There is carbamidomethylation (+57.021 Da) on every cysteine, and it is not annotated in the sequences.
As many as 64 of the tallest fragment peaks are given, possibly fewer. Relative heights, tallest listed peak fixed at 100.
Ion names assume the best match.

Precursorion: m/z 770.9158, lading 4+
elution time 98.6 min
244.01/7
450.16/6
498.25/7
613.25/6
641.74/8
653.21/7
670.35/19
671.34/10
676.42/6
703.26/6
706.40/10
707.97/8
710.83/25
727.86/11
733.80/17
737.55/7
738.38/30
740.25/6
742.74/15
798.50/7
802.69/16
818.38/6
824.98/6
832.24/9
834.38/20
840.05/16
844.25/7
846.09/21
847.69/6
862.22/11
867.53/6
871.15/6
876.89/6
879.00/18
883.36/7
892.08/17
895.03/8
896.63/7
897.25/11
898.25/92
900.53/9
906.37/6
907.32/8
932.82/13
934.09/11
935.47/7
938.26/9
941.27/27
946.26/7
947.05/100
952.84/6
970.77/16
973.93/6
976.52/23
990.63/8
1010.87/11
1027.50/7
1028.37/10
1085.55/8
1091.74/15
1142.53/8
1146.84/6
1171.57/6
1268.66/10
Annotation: {"y4": 498.25, "y5": 613.25, "y6": 670.35, "y7": 798.50, "y8 2+": 450.16, "y9": 1028.37, "y15 2+": 834.38, "y16 2+": 898.25, "y19 3+": 703.26, "y21 2+": 1146.84, "y22 3+": 802.69, "b2": 244.01, "b6": 676.42, "b13 2+": 707.97, "b16 2+": 871.15, "b17 2+": 906.37, "b18 2+": 970.77, "b20 2+": 1091.74, "y6-NH3": 653.21, "y15-H2O 2+": 824.98, "b10-NH3": 1085.55, "b12-H2O": 1268.66, "a8": 818.38, "b16-H2O 2+ or b24 3+": 862.22, "y6 isotope": 671.34}
Plausible peptides:
1. DQFGVELGKKLAKNVLAQLETKGDVENH	99%
Mods: none; Theoretical neutral mass: 3079.6302 Da; Matched intensity: 37%; Source protein: Glucose-6-phosphate isomerase (pgi1, P78917); Position in protein: 508-535; Species: Schizosaccharomyces pombe; Precursor neutral mass: 3079.634 Da

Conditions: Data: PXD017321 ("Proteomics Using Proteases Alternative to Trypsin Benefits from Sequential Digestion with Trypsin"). The sample under study is from Schizosaccharomyces pombe OY26. Which instrument and fragmentation? LTQ Orbitrap Elite and CID. MS2 resolution: low (0.5 m/z tolerance).